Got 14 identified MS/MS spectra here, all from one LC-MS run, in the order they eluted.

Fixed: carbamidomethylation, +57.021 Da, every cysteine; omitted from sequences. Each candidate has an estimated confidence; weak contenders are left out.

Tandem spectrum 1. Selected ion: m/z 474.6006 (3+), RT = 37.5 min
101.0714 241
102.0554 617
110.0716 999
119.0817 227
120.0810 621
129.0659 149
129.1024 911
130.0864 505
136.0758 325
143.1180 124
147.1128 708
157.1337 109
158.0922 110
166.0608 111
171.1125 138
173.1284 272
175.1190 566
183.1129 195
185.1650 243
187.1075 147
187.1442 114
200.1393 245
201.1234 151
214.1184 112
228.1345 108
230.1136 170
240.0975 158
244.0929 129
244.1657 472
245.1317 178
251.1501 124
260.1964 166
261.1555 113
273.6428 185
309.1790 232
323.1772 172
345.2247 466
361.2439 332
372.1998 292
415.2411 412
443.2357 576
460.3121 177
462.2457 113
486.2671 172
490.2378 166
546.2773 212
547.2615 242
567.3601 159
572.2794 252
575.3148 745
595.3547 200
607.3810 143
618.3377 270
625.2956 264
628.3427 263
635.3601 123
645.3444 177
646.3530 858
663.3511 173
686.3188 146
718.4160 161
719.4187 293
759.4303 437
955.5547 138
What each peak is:
y1: 175.12
y3: 345.22
y5: 575.31
y6: 646.35
y7: 759.43
b6: 663.35
y1-NH3: 158.09
y6-H2O: 628.34
b2-NH3: 240.10
b4-NH3: 490.24
b4-H2O²⁺: 245.13
b5-H2O: 546.28
b5-NH3: 547.26
b5-H2O²⁺: 273.64
b6-H2O: 645.34
b6-H2O²⁺: 323.18
b8-H2O²⁺: 415.24
a1: 101.07
a6: 635.36
imm(E): 102.06
imm(H): 110.07
Best hit: QQLHGVLATEAVR, 0.90
Mods: none | Share of listed intensity explained: 41% | Source protein: Solute carrier family 25 member 51b (slc25a51b, A0A8P4GP17)

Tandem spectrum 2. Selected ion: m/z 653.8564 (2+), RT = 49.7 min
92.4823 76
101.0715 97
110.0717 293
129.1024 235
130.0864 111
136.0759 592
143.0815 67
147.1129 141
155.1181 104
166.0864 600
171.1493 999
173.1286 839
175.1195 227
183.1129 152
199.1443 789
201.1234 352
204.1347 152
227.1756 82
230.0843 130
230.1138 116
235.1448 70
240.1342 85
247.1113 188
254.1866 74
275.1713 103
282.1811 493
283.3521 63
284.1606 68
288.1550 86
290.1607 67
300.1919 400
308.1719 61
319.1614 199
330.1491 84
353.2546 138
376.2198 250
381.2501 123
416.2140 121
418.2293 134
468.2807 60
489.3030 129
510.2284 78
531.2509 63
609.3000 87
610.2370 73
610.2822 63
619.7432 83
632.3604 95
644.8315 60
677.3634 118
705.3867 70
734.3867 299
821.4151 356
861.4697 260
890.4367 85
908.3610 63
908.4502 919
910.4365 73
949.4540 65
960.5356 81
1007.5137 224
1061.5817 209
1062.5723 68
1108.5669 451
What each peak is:
y1: 147.11
y2: 275.17
y3: 376.22
y4: 489.30
y6: 677.36
y7: 734.39
y8: 821.42
y9: 908.45
y10: 1007.51
y11: 1108.57
b2: 199.14
b3: 300.19
y1-H2O: 129.10
y1-NH3: 130.09
y9-H2O: 890.44
b3-H2O: 282.18
b4-H2O: 381.25
b5-H2O: 468.28
a2: 171.15
int. VT-CO: 173.13
int. VT-H2O: 183.11
int. VT: 201.12
int. TQ: 230.11
int. TVS: 288.16
imm(Q): 101.07
Best hit: VVTVSSGGMLTQK, 0.99
Mods: none | Share of listed intensity explained: 61%

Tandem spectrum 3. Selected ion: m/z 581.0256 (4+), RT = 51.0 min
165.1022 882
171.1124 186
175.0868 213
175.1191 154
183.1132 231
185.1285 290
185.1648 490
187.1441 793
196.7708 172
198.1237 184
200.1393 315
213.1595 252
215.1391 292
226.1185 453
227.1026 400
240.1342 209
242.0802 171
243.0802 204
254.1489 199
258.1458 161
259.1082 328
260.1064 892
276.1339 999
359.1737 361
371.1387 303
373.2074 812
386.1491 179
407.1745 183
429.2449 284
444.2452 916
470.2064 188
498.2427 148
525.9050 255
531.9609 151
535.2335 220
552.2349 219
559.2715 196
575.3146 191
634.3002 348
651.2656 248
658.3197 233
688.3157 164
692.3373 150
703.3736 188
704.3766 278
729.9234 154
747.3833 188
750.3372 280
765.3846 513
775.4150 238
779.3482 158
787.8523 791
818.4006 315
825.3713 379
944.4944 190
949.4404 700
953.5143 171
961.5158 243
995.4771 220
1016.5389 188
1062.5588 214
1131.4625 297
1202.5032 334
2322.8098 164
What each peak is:
y3: 373.21
y4: 444.25
y5: 559.27
y6: 688.32
y7: 825.37
y9: 995.48
y9²⁺: 498.24
y14²⁺: 787.85
b2: 276.13
b3: 407.17
b4: 535.23
b5: 634.30
b6: 747.38
y2-H2O: 258.15
y17-NH3²⁺: 949.44
b2-NH3: 259.11
int. MQV: 359.17
int. PQC: 386.15
int. PQCGHA: 651.27
Best hit: FQMQVLPQCGHAVHEDAPEK, 0.99
Mods: only the fixed ones | Share of listed intensity explained: 37% | Source protein: Protein phosphatase methylesterase 1 (ppme1, A0A8C4IGE2)

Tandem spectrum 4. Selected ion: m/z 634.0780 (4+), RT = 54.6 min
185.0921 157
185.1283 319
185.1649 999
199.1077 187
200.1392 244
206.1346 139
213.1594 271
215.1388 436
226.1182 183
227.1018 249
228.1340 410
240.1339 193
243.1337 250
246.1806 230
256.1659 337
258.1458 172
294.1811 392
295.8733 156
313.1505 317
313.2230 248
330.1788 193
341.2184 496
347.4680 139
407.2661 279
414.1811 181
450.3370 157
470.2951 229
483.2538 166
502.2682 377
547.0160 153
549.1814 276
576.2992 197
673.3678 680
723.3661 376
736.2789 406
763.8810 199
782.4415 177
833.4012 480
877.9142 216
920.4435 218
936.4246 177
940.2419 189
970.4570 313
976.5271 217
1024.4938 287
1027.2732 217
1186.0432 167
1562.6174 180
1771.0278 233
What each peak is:
y2: 246.18
y6: 673.37
y7: 833.40
y8: 970.46
b2: 213.16
b4: 470.30
b7: 782.44
a2: 185.16
int. PQS: 313.15
int. KEPQ: 483.25
Best hit: LVKEPQSPETQVNIHCPCGLVK, 0.90
Mods: only the fixed ones | Share of listed intensity explained: 29% | Source protein: trans-L-3-hydroxyproline dehydratase (LOC127368129, A0A8C4F3H9)

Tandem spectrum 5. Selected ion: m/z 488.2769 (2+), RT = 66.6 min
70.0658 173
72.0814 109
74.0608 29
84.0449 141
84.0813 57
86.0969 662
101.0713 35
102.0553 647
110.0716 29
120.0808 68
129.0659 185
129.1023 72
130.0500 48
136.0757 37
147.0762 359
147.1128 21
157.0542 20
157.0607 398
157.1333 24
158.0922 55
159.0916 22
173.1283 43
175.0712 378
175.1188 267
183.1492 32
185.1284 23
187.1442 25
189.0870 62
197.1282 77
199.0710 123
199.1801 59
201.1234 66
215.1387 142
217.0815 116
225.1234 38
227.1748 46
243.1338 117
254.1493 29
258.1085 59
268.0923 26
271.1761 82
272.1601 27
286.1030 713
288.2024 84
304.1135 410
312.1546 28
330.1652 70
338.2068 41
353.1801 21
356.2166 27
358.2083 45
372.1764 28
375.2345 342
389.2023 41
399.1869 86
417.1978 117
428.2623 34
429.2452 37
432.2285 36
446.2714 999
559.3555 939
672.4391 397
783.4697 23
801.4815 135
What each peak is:
y1: 175.12
y2: 288.20
y3: 375.23
y4: 446.27
y5: 559.36
y6: 672.44
y7: 801.48
b2: 175.07
b3: 304.11
b4: 417.20
y1-NH3: 158.09
y2-NH3: 271.18
y3-NH3: 358.21
y4-H2O: 428.26
y4-NH3: 429.25
y7-H2O: 783.47
b2-H2O: 157.06
b3-H2O: 286.10
b4-H2O: 399.19
a2: 147.08
a4: 389.20
int. LA-CO: 157.13
int. SL-CO: 173.13
int. LA: 185.13
int. SE-CO: 189.09
int. SE-H2O: 199.07
int. LL-CO: 199.18
int. SL: 201.12
int. EL-CO: 215.14
int. SE: 217.08
int. EL-H2O: 225.12
int. LL: 227.17
int. EL: 243.13
int. LAS-H2O: 254.15
int. LAS: 272.16
int. SEL-H2O: 312.15
int. SEL: 330.17
int. ELL-H2O: 338.21
int. ELL: 356.22
imm(E-H2O): 84.04
imm(L/I): 86.10
imm(E): 102.06
Best hit: SSELLASLR, 0.99
Mods: none | Share of listed intensity explained: 88% | Source protein: Probable imidazolonepropionase (amdhd1, A0A8P4KDE5)

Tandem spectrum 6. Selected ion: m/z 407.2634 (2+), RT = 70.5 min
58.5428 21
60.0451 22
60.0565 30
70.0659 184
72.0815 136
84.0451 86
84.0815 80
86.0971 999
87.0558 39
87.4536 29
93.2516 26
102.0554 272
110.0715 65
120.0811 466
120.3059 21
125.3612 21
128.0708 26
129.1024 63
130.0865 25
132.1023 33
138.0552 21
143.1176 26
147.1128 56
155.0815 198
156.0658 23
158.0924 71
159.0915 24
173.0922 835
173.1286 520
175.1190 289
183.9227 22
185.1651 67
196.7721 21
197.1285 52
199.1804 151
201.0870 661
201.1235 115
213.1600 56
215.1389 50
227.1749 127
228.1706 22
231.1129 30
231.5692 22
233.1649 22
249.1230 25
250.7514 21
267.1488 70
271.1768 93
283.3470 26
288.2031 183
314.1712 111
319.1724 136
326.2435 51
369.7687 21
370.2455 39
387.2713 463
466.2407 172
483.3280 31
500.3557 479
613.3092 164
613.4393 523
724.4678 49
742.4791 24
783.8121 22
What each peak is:
y1: 175.12
y2: 288.20
y3: 387.27
y4: 500.36
y5: 613.44
y6: 742.48
b2: 201.09
b3: 314.17
y1-NH3: 158.09
y2-NH3: 271.18
y3-NH3: 370.25
y4-NH3: 483.33
y6-H2O: 724.47
a2: 173.09
int. LV-CO: 185.17
int. LL-CO: 199.18
int. LV: 213.16
int. LL: 227.17
int. LLV: 326.24
imm(V): 72.08
imm(E-H2O): 84.05
imm(L/I): 86.10
imm(E): 102.06
Best hit: AELLVLR, 0.99
Mods: none | Share of listed intensity explained: 66% | Source protein: Actin-related protein 2/3 complex subunit 5 (LOC127370207, A0A8P4FZX6)

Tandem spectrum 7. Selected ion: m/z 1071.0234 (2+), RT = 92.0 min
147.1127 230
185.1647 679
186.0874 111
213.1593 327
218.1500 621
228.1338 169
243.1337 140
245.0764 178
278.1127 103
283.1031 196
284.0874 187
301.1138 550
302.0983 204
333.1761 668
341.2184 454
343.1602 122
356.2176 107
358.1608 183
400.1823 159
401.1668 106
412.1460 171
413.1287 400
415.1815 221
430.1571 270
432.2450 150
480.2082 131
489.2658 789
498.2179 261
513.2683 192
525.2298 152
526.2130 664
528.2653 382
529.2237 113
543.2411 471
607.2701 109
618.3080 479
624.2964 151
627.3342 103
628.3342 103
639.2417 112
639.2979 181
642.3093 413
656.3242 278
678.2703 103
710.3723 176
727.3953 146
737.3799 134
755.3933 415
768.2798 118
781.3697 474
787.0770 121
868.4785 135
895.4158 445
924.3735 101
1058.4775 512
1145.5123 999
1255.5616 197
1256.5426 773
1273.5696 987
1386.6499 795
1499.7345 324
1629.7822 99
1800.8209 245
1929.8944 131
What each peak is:
y1: 147.11
y2: 218.15
y3: 333.18
y4: 432.25
y5: 489.27
y6: 618.31
y7: 781.37
y8: 895.42
y9: 1058.48
y10: 1145.51
y11: 1273.57
y12: 1386.65
y13: 1499.73
y16: 1800.82
b2: 213.16
b3: 341.22
b5: 513.27
b6: 642.31
b7: 755.39
b8: 868.48
y11-H2O: 1255.56
y11-NH3: 1256.54
b6-H2O: 624.30
b7-H2O: 737.38
a2: 185.16
a7: 727.40
int. QG: 186.09
int. VQ: 228.13
int. EL: 243.13
int. DE: 245.08
int. YN: 278.11
int. GDE-H2O: 284.09
int. QGD: 301.11
int. GDE: 302.10
int. GVDA: 343.16
int. ELI: 356.22
int. DEL: 358.16
int. VQGD: 400.18
int. EGVD: 401.17
int. GDEL: 415.18
int. QGDE: 430.16
Best hit: IVQGDELIQSYNYEGVDAK, 0.99
Mods: none | Share of listed intensity explained: 76% | Source protein: Cellular retinoic acid-binding protein 1 (IGFBP, W8FWJ4)

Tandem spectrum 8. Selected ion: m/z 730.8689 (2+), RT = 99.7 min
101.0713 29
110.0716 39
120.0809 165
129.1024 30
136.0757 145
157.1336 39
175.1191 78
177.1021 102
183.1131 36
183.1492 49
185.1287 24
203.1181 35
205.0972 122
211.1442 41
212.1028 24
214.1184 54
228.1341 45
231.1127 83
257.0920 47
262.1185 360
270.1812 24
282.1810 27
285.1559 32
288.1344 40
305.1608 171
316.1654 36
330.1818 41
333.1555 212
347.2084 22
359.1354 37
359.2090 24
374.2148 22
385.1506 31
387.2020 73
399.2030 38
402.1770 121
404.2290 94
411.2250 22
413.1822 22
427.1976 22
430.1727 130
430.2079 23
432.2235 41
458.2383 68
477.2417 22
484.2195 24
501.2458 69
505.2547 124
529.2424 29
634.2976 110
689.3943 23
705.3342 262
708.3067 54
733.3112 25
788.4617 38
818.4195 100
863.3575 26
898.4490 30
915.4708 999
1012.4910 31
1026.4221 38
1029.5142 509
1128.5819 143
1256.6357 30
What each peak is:
y1: 175.12
y3: 374.21
y4: 505.25
y5: 634.30
y6: 705.33
y7: 818.42
y8: 915.47
y8²⁺: 458.24
y9: 1029.51
y10: 1128.58
y12: 1256.64
b2: 205.10
b3: 262.12
b4: 333.16
b5: 432.22
y8-NH3: 898.45
y9-NH3: 1012.49
b6-NH3: 529.24
a2: 177.10
a4: 305.16
a5: 404.23
int. LA-CO: 157.13
int. PL-CO: 183.15
int. LA: 185.13
int. PL: 211.14
int. NP: 212.10
int. VN: 214.12
int. GAV: 228.13
int. PLA: 282.18
int. AVN: 285.16
int. PLAE: 411.23
imm(Q): 101.07
imm(F): 120.08
Best hit: GFGAVNPLAEMQAR, 0.99
Mods: none | Share of listed intensity explained: 75% | Source protein: Flavin-containing monooxygenase (LOC127350579, A0A8C4DPE2)

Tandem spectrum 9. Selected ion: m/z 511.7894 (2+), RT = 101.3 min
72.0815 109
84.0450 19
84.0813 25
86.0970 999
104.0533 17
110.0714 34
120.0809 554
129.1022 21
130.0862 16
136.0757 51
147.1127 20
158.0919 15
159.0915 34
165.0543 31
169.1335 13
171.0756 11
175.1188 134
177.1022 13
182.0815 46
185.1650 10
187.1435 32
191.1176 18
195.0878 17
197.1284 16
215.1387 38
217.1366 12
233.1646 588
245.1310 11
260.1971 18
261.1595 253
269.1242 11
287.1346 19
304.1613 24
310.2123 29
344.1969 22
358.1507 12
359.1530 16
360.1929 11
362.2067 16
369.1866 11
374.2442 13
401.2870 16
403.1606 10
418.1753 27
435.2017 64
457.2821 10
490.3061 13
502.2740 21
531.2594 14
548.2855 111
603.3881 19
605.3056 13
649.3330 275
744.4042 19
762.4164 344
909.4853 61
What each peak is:
y1: 175.12
y2: 304.16
y3: 435.20
y4: 548.29
y5: 649.33
y6: 762.42
y7: 909.49
b2: 261.16
b3: 374.24
y1-NH3: 158.09
y2-NH3: 287.13
y3-NH3: 418.18
y4-NH3: 531.26
y6-H2O: 744.40
b4-H2O: 457.28
a2: 233.16
int. LT-CO: 187.14
int. LT-H2O: 197.13
int. LT: 215.14
int. LM-CO: 217.14
int. LM: 245.13
int. FLT-H2O: 344.20
int. FLT: 362.21
imm(E-H2O): 84.05
imm(L/I): 86.10
imm(M): 104.05
imm(F): 120.08
Best hit: IFLTLMER, 0.99
Mods: none | Share of listed intensity explained: 85% | Source protein: Epoxide hydrolase (ephx5, A0A8C4D8I4)

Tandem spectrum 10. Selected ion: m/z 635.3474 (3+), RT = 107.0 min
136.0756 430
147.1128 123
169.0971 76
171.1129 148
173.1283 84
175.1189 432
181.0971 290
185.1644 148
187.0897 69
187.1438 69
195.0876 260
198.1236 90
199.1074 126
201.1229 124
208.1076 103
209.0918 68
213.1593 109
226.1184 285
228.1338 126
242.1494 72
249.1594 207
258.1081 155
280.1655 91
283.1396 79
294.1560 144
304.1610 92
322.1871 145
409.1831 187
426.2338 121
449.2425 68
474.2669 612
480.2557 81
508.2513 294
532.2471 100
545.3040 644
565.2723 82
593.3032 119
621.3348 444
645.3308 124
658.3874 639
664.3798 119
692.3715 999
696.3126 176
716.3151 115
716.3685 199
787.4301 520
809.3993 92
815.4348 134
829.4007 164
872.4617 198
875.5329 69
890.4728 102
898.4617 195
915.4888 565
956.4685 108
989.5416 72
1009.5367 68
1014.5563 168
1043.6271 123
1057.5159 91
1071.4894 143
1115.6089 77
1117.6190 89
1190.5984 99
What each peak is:
y1: 175.12
y2: 304.16
y4: 474.27
y5: 545.30
y6: 658.39
y7: 787.43
y8: 915.49
y9: 1014.56
y10: 1115.61
b2: 195.09
b3: 294.16
b4: 409.18
b5: 508.25
b6: 621.33
b7: 692.37
b9: 890.47
b10: 989.54
y8-NH3: 898.46
y8-H2O²⁺: 449.24
b9-H2O: 872.46
a5: 480.26
a7: 664.38
int. AP: 169.10
int. GL: 171.11
int. TV-CO: 173.13
int. PT-H2O: 181.10
int. VL-CO: 185.16
int. PT: 199.11
int. TV: 201.12
int. VL: 213.16
int. VQ: 228.13
int. LAG: 242.15
int. QE: 258.11
int. PTVQ: 426.23
Best hit: GHVDVLAPTVQELAGLER, 0.99
Mods: none | Share of listed intensity explained: 69% | Source protein: ATP-dependent RNA helicase (ddx1, A0A8C4F2C2)

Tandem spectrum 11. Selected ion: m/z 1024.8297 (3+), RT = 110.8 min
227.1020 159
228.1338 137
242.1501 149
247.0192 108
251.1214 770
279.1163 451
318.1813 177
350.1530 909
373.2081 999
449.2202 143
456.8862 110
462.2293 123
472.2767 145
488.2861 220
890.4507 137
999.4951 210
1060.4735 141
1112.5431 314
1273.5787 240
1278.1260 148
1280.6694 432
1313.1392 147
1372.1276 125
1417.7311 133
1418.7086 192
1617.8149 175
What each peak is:
y3: 373.21
y4: 472.28
y9: 999.50
y12: 1280.67
y13: 1417.73
y15: 1617.81
y21²⁺: 1112.54
b2: 279.12
b3: 350.15
b4: 449.22
a2: 251.12
int. PE: 227.10
int. LGG: 228.13
int. AVA: 242.15
int. FAV: 318.18
Best hit: MFAVAESLGGYESLAEHPAIMTHASVPEK, 0.90
Mods: none | Share of listed intensity explained: 76% | Source protein: Cystathionine gamma-lyase (cth, A0A8C4GTD9)

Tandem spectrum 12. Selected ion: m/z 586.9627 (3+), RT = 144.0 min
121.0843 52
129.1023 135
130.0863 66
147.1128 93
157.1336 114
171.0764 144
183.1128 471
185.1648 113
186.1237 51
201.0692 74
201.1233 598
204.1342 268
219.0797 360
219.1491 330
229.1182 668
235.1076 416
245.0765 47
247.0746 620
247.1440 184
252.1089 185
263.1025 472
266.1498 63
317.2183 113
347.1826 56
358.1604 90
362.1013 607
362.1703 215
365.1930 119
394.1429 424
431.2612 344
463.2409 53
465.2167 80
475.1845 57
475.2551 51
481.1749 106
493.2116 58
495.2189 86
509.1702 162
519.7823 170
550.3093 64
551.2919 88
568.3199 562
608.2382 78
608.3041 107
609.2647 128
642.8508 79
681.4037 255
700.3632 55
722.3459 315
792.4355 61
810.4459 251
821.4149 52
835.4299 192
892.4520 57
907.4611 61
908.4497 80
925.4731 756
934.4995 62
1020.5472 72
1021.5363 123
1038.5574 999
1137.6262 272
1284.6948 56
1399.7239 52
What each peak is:
y1: 147.11
y2: 204.13
y3: 317.22
y4: 431.26
y5: 568.32
y6: 681.40
y7: 810.45
y8: 925.47
y8²⁺: 463.24
y9: 1038.56
y9²⁺: 519.78
y10: 1137.63
y11: 1284.69
y11²⁺: 642.85
y12: 1399.72
y12²⁺: 700.36
b2: 229.12
b4: 475.18
y1-H2O: 129.10
y1-NH3: 130.09
y2-H2O: 186.12
y5-NH3: 551.29
y7-H2O: 792.44
y8-H2O: 907.46
y8-NH3: 908.45
y9-H2O: 1020.55
y9-NH3: 1021.54
a2: 201.12
int. DM-CO: 219.08
int. FV-CO: 219.15
int. DF-CO: 235.11
int. DE: 245.08
int. DM: 247.07
int. FV: 247.14
int. HN: 252.11
int. DF: 263.10
int. LDE: 358.16
int. DMD: 362.10
int. DFV: 362.17
int. IHN: 365.19
int. MDF: 394.14
int. DFVL: 475.26
int. MDFV: 493.21
int. DEIH: 495.22
int. DMDF: 509.17
Best hit: LDMDFVLDEIHNLGK, 0.99
Mods: none | Share of listed intensity explained: 82% | Source protein: Glutamate decarboxylase like 1 (LOC127367357, A0A8C4ETV1)

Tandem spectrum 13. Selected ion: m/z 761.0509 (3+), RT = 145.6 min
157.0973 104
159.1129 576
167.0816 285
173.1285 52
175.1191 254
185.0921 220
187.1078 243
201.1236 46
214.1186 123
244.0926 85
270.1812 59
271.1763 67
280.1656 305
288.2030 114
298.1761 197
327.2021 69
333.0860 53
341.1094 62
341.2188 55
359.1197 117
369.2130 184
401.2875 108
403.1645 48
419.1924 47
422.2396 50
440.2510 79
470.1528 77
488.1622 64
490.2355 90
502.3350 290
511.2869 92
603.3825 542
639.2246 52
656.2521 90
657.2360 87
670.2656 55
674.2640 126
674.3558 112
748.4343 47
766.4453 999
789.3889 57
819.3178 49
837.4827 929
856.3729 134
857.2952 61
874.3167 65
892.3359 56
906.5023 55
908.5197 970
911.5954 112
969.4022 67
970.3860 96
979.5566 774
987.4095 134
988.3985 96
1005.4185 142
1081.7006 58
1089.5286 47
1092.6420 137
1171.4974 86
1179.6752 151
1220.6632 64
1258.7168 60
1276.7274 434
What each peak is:
y1: 175.12
y2: 288.20
y3: 401.29
y4: 502.34
y5: 603.38
y6: 766.45
y7: 837.48
y8: 908.52
y9: 979.56
y10: 1092.64
y11: 1179.68
y12: 1276.73
b2: 187.11
b6: 674.26
b8: 892.34
b9: 1005.42
y2-NH3: 271.18
y6-H2O: 748.43
y12-H2O: 1258.72
b6-H2O: 656.25
b6-NH3: 657.24
b8-H2O: 874.32
b9-H2O: 987.41
b9-NH3: 988.40
b11-H2O: 1171.50
a2: 159.11
int. PS-CO: 157.10
int. PS-H2O: 167.08
int. SL-CO: 173.13
int. PS: 185.09
int. SL: 201.12
int. AAA: 214.12
int. NE: 244.09
int. SLP-H2O: 280.17
int. SLP: 298.18
int. LAAA: 327.20
int. EDN-H2O: 341.11
int. EDN: 359.12
int. PSLA: 369.21
int. PSLAA: 440.25
int. EDNE: 488.16
int. PSLAAA: 511.29
Best hit: SVEDNEMSLPSLAAAYTTILR, 0.99
Mods: none | Share of listed intensity explained: 87% | Source protein: GTP cyclohydrolase 1 (gch1, A0A8P4KT76)
Further peaks fit a co-eluting peptide: SWDSLAEAFSVASAADALSNNR/3 at m/z 761.36, with y4 490.24, y6 674.36, y7 789.39, y11 1089.53

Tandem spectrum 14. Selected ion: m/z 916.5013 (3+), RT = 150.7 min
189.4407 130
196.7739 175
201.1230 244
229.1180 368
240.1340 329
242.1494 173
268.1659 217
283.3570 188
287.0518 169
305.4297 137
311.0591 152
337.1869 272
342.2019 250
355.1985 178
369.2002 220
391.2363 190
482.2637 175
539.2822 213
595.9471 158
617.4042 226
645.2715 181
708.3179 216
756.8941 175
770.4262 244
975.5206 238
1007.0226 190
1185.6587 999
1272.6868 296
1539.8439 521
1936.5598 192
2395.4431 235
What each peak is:
y3: 391.24
y5: 617.40
y8: 975.52
y10: 1185.66
y11: 1272.69
y14: 1539.84
y14²⁺: 770.43
b2: 229.12
b3: 342.20
b5-H2O: 539.28
a2: 201.12
int. PAA: 240.13
int. IQ: 242.15
int. GLP: 268.17
int. PAAP: 337.19
int. PGLS: 355.20
Best hit: DLIQSIEGLPAAPGLSPLDQDLLMLK, 0.90
Mods: none | Share of listed intensity explained: 65% | Source protein: Oxysterol-binding protein (osbpl11, A0A8C4IZ86)

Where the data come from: Source organism: Dicentrarchus labrax. Experimental condition: material: liver; time: 85 days of feeding. The protease here was trypsin. Instrument of acquisition: Q Exactive.